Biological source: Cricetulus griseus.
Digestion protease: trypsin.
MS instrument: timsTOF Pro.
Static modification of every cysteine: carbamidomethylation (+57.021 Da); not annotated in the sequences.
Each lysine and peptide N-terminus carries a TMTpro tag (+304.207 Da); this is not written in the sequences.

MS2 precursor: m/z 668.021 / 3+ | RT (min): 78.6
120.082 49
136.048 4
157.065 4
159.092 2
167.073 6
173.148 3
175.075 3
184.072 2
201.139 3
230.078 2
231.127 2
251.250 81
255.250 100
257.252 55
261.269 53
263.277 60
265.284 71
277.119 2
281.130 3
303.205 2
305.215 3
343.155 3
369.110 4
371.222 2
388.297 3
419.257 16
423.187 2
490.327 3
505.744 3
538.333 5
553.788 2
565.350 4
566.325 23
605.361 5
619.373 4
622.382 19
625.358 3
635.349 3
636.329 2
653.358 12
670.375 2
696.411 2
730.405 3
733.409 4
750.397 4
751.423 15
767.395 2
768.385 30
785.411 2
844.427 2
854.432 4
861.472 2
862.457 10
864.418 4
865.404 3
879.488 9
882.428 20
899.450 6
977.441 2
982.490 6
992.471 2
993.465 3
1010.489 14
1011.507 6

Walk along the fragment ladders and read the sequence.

The precursor at m/z 668.021 with charge 3+ has a neutral mass of 2001.041 Da.

The y series is read from the C-terminus and starts from water plus a proton (19.018):
y? 622.382: +603.364 = a gap (residues unknown)
y? 751.423: +129.041 = E
y? 879.488: +128.065 = Q
Step from the final y ion to the whole peptide (MH+): 1122.56 = a gap (residues unknown)

From the N-terminus, the b series, with one proton (1.007) as its origin:
b1 419.257: +418.250 = N with the terminal +304.21
b2 566.325: +147.068 = F
b3 653.358: +87.033 = S
b4 768.385: +115.027 = D
b5 882.428: +114.043 = N
b6 1010.489: +128.061 = Q

Between the cleavages of b 1010.489 and y 879.488, by the precursor mass: 113.08 = L/I

That gives NFSDNQLQE<603.364>; these steps do not settle the rest. Any L could be I.

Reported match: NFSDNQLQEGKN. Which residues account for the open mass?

- GK[TMTpro]N: calculated 603.367, observed 603.364
The whole peptide comes to 2001.041 Da, against 2001.041 measured.

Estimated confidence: 0.99
Matched peaks:
  622.382 y3
  751.423 y4
  879.488 y5
  419.257 b1
  566.325 b2
  653.358 b3
  768.385 b4
  882.428 b5
  1010.489 b6
  605.361 y3-NH3
  733.409 y4-H2O
  861.472 y5-H2O
  862.457 y5-NH3
  635.349 b3-H2O
  636.329 b3-NH3
  864.418 b5-H2O
  865.404 b5-NH3
  992.471 b6-H2O
  993.465 b6-NH3
  538.333 a2
  625.358 a3
  854.432 a5
  982.490 a6
  619.373 internal-EGK
  120.082 imm. F
  305.215 whole tag